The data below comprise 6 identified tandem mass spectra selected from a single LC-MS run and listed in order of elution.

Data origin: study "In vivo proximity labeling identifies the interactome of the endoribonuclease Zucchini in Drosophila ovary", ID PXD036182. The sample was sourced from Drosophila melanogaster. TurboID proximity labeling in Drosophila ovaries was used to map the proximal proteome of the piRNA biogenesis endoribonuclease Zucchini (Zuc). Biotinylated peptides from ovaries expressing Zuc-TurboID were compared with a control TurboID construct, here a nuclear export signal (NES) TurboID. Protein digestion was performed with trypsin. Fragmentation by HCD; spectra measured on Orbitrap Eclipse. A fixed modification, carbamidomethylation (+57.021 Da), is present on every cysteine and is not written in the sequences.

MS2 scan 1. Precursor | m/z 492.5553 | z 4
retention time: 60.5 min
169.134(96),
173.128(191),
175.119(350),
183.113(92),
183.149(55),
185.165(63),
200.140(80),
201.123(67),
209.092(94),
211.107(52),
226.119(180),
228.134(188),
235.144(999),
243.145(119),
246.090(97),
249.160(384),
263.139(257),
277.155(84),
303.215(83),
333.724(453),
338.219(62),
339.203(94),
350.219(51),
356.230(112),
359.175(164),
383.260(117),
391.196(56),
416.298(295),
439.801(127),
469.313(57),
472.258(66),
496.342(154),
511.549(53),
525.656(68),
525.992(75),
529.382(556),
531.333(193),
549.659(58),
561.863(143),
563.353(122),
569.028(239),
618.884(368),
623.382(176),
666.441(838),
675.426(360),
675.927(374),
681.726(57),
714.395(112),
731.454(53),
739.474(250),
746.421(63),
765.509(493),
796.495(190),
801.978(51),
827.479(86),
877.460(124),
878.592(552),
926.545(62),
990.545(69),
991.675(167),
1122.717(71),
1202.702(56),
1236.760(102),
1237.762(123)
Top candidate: VYLNKLNMILVHILKR
Match confidence: 0.99
Fragment ions:
ion	m/z
a2	235.144
y5	666.441
y4	529.382
y7	878.592
y6	765.509
y5++	333.724
int YL-CO	249.160
y11++ isotope	675.927
y10++	618.884
y11++	675.426
y1	175.119
y3	416.298
b2	263.139
y12++	739.474
y14+++	569.028
y13+++	531.333
y13++	796.495
int LN	228.134
y15+++	623.382
y8	991.675
int LNM	359.175
y8++	496.342
y9++	561.863
y7++	439.801
y10 isotope	1237.762
int NK	243.145
y6++	383.260
int LNK	356.230
y10	1236.760
int NM	246.090
b7-H2O	827.479
int YL	277.155
y2	303.215
y3-NH3++	200.140
y9	1122.717
b4-H2O	472.258
int LNKL	469.313
b10	1202.702
int YLN	391.196
int LVH	350.219

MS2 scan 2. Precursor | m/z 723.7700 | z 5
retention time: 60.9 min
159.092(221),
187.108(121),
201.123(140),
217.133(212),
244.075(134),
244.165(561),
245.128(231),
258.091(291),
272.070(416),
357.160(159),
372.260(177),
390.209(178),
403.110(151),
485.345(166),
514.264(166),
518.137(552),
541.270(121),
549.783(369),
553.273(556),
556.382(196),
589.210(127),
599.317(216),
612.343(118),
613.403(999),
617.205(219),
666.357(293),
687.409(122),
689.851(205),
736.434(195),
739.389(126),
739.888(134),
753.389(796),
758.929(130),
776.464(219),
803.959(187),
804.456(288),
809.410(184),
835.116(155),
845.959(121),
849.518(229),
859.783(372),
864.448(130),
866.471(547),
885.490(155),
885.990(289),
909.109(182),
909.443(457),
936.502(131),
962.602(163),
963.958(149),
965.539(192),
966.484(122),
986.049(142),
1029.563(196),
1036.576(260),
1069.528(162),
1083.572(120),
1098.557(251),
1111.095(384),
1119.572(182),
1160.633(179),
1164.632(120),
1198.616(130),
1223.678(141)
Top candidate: [Gln->pyro-Glu]-QCMDVFSKNMNAKFLKLVVSATNDNYGALKPK
Match confidence: 0.90
Fragment ions:
ion	m/z
y6	613.403
y2	244.165
b4	518.137
b24+++ isotope	909.443
b2	272.070
b5	617.205
y7	776.464
y13++	689.851
y5	556.382
b24+++	909.109
y10	1119.572
y3	372.260
y4	485.345
b18++	1069.528
b3	403.110
a2	244.075
y14++ isotope	739.888
a5	589.210
y14++	739.389

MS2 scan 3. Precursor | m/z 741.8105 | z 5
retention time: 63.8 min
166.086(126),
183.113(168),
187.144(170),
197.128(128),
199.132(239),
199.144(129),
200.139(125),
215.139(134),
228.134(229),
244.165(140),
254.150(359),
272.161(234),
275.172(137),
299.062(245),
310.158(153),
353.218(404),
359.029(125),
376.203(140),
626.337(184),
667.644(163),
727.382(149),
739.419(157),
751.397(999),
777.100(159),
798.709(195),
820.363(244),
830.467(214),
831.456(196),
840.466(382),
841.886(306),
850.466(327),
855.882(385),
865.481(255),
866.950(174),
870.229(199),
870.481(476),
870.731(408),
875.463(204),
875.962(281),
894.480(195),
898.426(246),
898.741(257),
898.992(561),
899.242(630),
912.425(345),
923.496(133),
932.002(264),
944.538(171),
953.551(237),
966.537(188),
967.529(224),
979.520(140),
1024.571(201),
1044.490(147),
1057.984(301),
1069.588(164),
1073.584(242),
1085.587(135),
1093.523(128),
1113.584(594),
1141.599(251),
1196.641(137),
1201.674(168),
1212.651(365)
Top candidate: LNCQPRGLAILRNENIIALACIKELTLVQDQK
Match confidence: 0.90
Fragment ions:
ion	m/z
b15++ isotope	875.962
b16++	932.002
y15++	865.481
y9	1073.584
b2	228.134
b15++	875.463
y7	831.456
b15-NH3++	866.950
y8	944.538
y10	1201.674
y2	275.172
b16-NH3++	923.496
a2	200.139

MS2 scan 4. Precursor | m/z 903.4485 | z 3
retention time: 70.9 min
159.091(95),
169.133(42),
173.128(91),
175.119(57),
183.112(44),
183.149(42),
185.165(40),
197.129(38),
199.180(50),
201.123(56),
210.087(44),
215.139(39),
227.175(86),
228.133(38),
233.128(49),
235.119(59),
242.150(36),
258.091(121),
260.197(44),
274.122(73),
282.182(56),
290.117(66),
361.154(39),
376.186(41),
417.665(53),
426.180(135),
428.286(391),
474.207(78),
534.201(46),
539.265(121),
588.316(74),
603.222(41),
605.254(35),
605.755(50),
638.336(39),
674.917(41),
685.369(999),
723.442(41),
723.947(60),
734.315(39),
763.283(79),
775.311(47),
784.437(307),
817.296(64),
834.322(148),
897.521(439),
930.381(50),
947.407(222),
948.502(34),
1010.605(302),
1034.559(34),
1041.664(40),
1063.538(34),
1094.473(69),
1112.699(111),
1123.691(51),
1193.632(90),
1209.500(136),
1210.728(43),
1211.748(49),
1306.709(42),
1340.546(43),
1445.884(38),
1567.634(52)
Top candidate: LCSNCQAIFDMGTSLIIVPCPALK
Match confidence: 0.99
Fragment ions:
ion	m/z
y6	685.369
y8	897.521
y4	428.286
y7	784.437
y9	1010.605
b8	947.407
b7	834.322
b10	1209.500
int PCPA	426.180
int PC	258.091
int PCPAL	539.265
int SL-CO	173.128
int LI	227.175
b6	763.283
y5	588.316
b2	274.122
b9	1094.473
int MGT	290.117
b7-NH3	817.296
int SL	201.123
int PAL	282.182
b14-H2O	1567.634
y10	1123.691
int LI-CO	199.180
b8-NH3	930.381
int SL-H2O	183.112
y2	260.197
b11	1340.546
y11	1210.728
int VP-CO	169.133
int IFD	376.186
b3	361.154
int VP	197.129

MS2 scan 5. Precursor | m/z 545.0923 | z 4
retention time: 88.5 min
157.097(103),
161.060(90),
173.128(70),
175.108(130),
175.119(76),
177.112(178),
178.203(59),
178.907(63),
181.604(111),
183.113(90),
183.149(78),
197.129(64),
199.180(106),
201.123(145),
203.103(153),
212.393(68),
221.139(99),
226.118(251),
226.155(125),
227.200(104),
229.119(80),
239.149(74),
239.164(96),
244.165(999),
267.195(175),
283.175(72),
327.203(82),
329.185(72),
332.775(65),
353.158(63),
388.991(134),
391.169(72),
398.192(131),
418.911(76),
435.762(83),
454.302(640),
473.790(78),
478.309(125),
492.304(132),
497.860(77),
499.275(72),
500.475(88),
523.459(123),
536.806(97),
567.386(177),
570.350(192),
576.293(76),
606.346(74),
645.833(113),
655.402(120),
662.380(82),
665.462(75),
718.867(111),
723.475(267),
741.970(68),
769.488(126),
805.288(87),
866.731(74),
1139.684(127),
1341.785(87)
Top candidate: TTPQIVLRYLVGLGVIPIPK
Match confidence: 0.90
Fragment ions:
ion	m/z
y2	244.165
y4	454.302
y7	723.475
y5	567.386
b2	203.103
a2	175.108
y14++	769.488
y2-H2O	226.155
b9++	536.806
b12	1341.785
int VGLG	327.203

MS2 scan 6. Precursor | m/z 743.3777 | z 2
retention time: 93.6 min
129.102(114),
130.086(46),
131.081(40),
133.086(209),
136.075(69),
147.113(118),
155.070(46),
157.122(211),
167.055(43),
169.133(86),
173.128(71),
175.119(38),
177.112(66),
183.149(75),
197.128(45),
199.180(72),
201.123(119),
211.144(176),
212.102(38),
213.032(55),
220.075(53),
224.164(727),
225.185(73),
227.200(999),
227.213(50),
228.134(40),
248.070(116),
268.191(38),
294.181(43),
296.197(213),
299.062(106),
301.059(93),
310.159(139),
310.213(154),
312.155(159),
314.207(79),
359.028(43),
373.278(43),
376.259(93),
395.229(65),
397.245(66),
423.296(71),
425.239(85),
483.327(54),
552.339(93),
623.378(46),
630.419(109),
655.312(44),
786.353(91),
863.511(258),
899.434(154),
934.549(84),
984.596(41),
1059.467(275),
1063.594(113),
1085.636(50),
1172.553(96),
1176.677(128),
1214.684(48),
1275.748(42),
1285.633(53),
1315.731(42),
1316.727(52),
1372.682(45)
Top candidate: ISLLCLMEMTFK
Match confidence: 0.99
Fragment ions:
ion	m/z
y8	1059.467
b3-H2O	296.197
y7	899.434
b2	201.123
y1	147.113
y1-H2O	129.102
y9	1172.553
y6	786.353
b3	314.207
a2	173.128
y3	395.229
y10	1285.633
y1-NH3	130.086
y5	655.312
y2	294.181